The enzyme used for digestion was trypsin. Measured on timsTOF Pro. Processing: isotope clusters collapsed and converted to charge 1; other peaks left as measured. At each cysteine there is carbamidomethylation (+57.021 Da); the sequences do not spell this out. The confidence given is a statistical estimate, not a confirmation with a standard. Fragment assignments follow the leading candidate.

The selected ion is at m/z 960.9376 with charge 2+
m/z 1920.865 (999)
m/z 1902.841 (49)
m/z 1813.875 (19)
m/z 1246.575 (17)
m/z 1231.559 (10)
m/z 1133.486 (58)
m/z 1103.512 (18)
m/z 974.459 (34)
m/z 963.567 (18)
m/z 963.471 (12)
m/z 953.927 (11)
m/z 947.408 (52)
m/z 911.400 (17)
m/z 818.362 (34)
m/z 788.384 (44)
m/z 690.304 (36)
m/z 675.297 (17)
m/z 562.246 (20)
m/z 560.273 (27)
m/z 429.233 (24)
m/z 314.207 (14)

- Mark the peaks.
  prec (1920.865), y8 (1133.486), y7 (947.408), b6 (788.384), y5 (690.304), y6 (818.362), b7 (974.459), b4 (560.273), b3 (429.233), y4 (562.246), b8 (1103.512), y9 (1246.575), b5 (675.297), y13^2 (911.400), b2 (314.207), b9 (1231.559)

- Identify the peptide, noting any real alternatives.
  {"VK[hydroxyisobutyryl]DMDLWEQQEEER": 0.90}

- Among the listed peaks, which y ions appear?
  y4, y5, y6, y7, y8, y9 and y13.

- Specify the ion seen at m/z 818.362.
  It is y6 at m/z 818.362: the last 6 residues (QQEEER), charge 1+.

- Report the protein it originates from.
  Eukaryotic translation initiation factor 3 subunit A (Eif3a, P23116), residues 719 to 732.